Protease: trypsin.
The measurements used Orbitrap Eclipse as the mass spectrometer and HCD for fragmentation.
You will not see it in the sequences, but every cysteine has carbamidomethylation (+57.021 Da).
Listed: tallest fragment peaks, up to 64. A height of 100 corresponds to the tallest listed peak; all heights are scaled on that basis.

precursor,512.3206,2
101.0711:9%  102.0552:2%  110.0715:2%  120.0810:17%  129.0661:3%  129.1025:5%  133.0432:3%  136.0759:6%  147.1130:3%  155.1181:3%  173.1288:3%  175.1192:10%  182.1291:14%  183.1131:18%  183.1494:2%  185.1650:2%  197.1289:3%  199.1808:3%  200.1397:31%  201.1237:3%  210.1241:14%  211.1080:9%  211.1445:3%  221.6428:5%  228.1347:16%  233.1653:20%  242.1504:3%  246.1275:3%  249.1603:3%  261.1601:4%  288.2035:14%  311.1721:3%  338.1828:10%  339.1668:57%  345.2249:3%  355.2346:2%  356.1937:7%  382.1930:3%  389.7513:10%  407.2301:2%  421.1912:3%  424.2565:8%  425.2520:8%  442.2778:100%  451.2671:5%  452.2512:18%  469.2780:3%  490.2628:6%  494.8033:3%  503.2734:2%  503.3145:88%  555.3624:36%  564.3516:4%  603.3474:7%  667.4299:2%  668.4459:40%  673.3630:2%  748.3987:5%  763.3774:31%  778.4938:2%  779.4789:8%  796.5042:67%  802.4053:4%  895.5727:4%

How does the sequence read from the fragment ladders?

Neutral mass 1022.627 Da (precursor m/z 512.3206, 2+).

Starting from water plus a proton (19.018), the y series reads from the C-terminus:
y1 175.1192: +156.1014 = R
y2 288.2035: +113.0843 = L/I
y3 345.2249: +57.0214 = G
y4 442.2778: +97.0529 = P
y5 555.3624: +113.0846 = L/I
y6 668.4459: +113.0835 = L/I
y7 796.5042: +128.0583 = Q
y8 895.5727: +99.0685 = V
Between the last y ion and the whole peptide (MH+): 128.06 = Q

The b-ion series, read from the N-terminus, with a start of 1.007 (one proton):
b2 228.1347: +227.1274 = a gap that could be A + R, or L/I + N, or Q + V
b3 356.1937: +128.0590 = Q
b4 469.2780: +113.0843 = L/I

The matched sequence, QVQLLPGLR, has a theoretical mass of 1022.624 Da. Telling L from I takes more than these masses.

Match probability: 99%
Peak annotations: 175.1192 (y1), 288.2035 (y2), 345.2249 (y3), 442.2778 (y4), 221.6428 (y4^2), 555.3624 (y5), 668.4459 (y6), 796.5042 (y7), 895.5727 (y8), 228.1347 (b2), 356.1937 (b3), 469.2780 (b4), 425.2520 (y4-NH3), 779.4789 (y7-NH3), 210.1241 (b2-H2O), 211.1080 (b2-NH3), 338.1828 (b3-H2O), 339.1668 (b3-NH3), 451.2671 (b4-H2O), 452.2512 (b4-NH3), 564.3516 (b5-H2O), 101.0711 (a1), 200.1397 (a2), 503.3145 (prec-H2O^2), 183.1494 (internal-LP-CO), 211.1445 (internal-LP), 242.1504 (internal-QL), 355.2346 (internal-QLL)